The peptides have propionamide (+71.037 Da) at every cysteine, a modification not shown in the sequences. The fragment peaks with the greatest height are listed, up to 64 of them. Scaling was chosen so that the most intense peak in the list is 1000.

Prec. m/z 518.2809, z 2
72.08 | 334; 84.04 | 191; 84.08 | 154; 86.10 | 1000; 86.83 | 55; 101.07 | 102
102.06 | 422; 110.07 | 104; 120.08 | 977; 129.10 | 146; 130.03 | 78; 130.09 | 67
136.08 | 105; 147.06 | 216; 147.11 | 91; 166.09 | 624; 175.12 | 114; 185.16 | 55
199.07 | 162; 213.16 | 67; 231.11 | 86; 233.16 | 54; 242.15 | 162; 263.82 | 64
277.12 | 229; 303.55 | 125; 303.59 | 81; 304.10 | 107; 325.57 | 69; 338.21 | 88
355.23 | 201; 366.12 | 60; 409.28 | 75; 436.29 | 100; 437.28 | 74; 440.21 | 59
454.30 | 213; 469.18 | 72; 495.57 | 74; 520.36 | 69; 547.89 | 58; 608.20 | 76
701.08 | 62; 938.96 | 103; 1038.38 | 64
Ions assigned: 166.09 [y1], 469.18 [y3], 242.15 [b2], 355.23 [b3], 454.30 [b4], 277.12 [y2-H2O], 338.21 [b3-NH3], 436.29 [b4-H2O], 437.28 [b4-NH3], 101.07 [a1], 185.16 [LV-CO internal], 213.16 [LV internal], 304.10 [CE internal], 72.08 [Imm-V], 84.04 [Imm-E-H2O], 86.10 [Imm-L/I], 102.06 [Imm-E], 120.08 [Imm-F]
Leading candidate: QLLVICEF
Match probability: 95%
Molecular formula: C48H78N10O13S | Precursor mass error: +0.2 ppm | Intensity explained: 67% | Bonds covered: 5 of 7 | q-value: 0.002 | Residues the ladder does not order: Q1-L2, C6-E7

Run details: The sample was taken from Bos taurus. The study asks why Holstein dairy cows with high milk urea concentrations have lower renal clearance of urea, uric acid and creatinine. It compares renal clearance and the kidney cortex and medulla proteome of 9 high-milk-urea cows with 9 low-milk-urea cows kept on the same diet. Sample conditions: strain: German Holstein; material: kidney cortex and medulla; medium: total mixed ration, 15% crude protein. The digesting enzyme was trypsin. The peptides were measured on Q Exactive HF.